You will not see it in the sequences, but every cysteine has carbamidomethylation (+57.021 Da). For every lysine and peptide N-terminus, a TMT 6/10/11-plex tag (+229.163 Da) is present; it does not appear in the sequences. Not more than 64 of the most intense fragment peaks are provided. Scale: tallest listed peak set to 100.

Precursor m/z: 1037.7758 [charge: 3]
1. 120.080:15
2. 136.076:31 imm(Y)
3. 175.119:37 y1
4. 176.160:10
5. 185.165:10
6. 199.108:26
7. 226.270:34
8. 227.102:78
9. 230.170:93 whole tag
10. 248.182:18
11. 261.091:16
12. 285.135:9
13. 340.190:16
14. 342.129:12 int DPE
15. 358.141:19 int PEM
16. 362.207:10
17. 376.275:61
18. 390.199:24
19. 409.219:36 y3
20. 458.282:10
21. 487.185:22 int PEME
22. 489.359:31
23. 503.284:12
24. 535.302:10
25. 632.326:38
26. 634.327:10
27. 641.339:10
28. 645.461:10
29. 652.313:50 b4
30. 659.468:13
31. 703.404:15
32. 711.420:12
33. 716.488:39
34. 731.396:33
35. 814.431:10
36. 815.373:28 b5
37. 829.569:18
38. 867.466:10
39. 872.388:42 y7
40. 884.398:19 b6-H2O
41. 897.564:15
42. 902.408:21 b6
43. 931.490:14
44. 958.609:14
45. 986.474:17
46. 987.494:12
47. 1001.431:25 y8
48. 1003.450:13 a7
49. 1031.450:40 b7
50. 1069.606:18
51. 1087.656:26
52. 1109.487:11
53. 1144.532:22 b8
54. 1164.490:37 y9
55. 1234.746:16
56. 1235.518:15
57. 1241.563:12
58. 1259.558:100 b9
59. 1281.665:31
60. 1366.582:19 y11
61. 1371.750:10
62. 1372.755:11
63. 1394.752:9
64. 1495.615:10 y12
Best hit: SGYDYSELDPEMEMAYEGQYDAYR
Match confidence: 99%
Alternatives: n/a
Modifications: only the fixed ones
Formula: C133[13C]4H192N29[15N]O49S2
Theoretical neutral mass: 3110.3000 Da
Explained intensity: 44%
Source protein: A-kinase anchor protein 8-like (AKAP8L, Q9ULX6)
Precursor neutral mass: 3110.306 Da

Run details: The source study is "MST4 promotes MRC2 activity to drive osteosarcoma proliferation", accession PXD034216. Organism: Homo sapiens. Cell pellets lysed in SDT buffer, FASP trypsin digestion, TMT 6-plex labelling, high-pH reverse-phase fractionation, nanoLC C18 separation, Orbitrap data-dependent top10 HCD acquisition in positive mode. Conditions of this sample: strain: SaOS-2; material: osteosarcoma cells; tmt mix: MST4 overexpression and empty vector control, three replicates each. The digest was prepared with trypsin. The instrument in this experiment was Orbitrap Fusion; ions were fragmented by HCD.